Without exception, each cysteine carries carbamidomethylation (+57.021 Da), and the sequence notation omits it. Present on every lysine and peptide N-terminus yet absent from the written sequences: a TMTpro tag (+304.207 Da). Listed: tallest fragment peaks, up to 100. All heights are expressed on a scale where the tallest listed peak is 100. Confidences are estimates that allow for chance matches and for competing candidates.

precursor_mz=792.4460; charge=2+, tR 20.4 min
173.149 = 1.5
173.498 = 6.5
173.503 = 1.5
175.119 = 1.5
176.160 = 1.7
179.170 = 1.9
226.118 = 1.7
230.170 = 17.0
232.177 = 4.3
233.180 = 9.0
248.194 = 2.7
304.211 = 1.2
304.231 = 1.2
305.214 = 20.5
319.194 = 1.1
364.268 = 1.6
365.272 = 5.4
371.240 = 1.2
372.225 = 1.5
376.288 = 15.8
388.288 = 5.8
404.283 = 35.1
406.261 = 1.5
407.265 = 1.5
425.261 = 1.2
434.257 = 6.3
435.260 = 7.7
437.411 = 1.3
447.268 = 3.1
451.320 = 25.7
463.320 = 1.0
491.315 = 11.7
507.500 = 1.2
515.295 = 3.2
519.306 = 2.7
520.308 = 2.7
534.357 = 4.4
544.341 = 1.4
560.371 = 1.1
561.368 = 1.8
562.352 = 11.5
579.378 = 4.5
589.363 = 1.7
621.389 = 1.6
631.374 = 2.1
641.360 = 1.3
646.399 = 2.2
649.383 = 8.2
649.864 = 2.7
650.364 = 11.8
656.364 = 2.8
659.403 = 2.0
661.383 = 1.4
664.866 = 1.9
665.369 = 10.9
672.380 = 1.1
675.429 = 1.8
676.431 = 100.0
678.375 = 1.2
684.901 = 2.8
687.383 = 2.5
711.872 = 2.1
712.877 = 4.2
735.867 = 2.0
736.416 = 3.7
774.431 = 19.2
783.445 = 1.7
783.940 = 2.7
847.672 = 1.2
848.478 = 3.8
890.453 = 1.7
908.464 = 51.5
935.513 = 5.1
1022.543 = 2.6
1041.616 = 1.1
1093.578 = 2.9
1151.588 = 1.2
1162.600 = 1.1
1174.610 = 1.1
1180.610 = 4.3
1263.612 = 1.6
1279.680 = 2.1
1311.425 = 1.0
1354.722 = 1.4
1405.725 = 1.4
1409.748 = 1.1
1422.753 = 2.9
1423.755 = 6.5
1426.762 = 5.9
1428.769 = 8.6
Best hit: VSASSGDPQK, 0.99
Molecular formula: C55[13C]14H116N14[15N]4O23
Monoisotopic mass: 1582.8812 Da
Mass error: -2.4 ppm
Explained intensity: 65%
Bonds covered: 8 of 9
Source protein: Adenosine receptor A1 (Adora1, P25099)
Organism: Rattus norvegicus
Order taken from the database: G6-D7
Assigned peaks: 226.118 internal PQ, 305.214 cleaved tag, 376.288 a1, 404.283 b1, 451.320 y1, 463.320 a2, 491.315 b2, 534.357 a3, 544.341 b3-H2O, 561.368 y2-H2O, 562.352 b3, 579.378 y2, 621.389 a4, 631.374 b4-H2O, 649.383 b4, 659.403 y3-NH3, 676.431 y3, 736.416 b5, 774.431 y4-NH3, 783.445 precursor-H2O²⁺, 783.940 precursor-NH3²⁺, 848.478 y5, 890.453 b7-H2O, 908.464 b7, 935.513 y6, 1022.543 y7, 1093.578 y8, 1162.600 y9-H2O, 1180.610 y9

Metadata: The biological source of the sample is Rattus norvegicus. Sample conditions: material: whole brain. The proteins were cleaved with trypsin. Measured on Orbitrap Fusion (HCD).